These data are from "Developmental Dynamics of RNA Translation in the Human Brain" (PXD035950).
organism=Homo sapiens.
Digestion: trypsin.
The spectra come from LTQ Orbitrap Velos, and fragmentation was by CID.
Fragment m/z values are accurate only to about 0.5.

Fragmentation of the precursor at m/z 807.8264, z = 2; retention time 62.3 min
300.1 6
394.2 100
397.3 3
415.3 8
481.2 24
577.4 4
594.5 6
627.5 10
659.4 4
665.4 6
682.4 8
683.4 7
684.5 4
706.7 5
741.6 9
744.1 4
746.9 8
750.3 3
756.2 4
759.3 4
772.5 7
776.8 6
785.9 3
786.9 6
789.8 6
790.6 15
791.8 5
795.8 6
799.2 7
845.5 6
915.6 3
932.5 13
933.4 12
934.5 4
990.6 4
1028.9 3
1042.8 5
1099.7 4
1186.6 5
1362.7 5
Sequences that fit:
1) GGGGSFGYSYGGGSGGGFS (0.90)
Modified residues: none
Formula: C70H91N19O26
Mass error: -0.0 ppm
Bond coverage: 5 of 18
Residues whose order the peaks leave open: G1-Y8, G12-G17, F18-S19
Matched peaks: 682.4 = y9; 845.5 = y10; 932.5 = y11; 683.4 = b8; 990.6 = b11; 1362.7 = b17; 665.4 = b8-H2O; 915.6 = b10-H2O; 684.5 = b8 iso1